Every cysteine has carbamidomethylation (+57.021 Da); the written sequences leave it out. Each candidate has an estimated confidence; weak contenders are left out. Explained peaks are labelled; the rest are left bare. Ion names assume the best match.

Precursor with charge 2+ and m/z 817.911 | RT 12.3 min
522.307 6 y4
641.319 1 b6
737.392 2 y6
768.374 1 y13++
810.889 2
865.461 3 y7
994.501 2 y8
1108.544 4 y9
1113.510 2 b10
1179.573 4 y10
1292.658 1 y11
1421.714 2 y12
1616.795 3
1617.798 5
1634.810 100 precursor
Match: VNELANEQSQPHIR
Posterior probability: 0.99
Mods: none
Monoisotopic mass: 1633.8172 Da
Matched intensity: 93%
Backbone bonds with an ion: 9 of 13
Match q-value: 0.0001
Taxon: Periconia digitata

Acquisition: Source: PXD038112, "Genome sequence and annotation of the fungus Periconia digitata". The material is from Periconia digitata. Sample conditions: strain: Y3 (CNCM I-4278); material: mycelium. Digestion enzyme: trypsin. Recorded on timsTOF Pro.